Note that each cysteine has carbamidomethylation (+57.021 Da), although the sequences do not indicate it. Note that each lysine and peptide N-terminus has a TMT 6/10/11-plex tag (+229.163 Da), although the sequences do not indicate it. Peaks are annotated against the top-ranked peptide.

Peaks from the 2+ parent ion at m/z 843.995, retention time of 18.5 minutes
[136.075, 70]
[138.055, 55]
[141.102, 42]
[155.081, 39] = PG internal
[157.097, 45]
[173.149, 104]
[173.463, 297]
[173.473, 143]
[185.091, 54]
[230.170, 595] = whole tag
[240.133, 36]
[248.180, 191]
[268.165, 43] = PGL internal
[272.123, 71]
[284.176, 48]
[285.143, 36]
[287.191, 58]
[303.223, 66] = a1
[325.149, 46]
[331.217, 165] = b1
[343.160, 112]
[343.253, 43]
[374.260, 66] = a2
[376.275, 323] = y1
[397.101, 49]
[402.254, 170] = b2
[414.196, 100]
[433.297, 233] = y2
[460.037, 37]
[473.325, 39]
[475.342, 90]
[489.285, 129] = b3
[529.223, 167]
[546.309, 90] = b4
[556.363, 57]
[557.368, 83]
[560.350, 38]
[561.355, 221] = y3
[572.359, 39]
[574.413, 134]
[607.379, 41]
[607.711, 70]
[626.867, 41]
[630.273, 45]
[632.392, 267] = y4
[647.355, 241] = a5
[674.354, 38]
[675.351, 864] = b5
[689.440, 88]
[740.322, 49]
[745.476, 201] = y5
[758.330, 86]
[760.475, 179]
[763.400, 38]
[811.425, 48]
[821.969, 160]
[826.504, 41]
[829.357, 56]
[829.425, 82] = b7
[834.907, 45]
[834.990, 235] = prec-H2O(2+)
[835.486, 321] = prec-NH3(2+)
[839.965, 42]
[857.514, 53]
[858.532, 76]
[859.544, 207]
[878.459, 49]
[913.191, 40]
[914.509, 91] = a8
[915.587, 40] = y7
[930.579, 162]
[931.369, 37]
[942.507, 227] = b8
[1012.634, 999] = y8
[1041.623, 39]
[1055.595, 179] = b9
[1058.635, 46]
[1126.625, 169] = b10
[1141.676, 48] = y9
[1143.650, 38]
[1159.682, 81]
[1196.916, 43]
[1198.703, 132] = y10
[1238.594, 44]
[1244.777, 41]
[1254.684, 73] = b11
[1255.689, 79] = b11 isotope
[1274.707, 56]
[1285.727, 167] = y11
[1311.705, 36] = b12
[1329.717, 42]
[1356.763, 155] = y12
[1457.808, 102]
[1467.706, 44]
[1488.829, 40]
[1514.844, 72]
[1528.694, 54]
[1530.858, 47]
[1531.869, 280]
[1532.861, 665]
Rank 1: TASGEPGLLAQGK (confident, 99%)
PTMs: only the fixed ones; Intensity explained: 54%; Backbone bonds with an ion: 12 of 12; Protein: Indoleamine 2,3-dioxygenase-like protein (CTHT_0051700, G0SDG5); Protein positions: 60-72

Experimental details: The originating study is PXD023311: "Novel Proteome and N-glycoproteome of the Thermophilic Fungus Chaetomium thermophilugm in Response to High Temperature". This sample is of Thermochaetoides thermophila origin. The protease here was trypsin. Run on Q Exactive Plus, fragmented with HCD.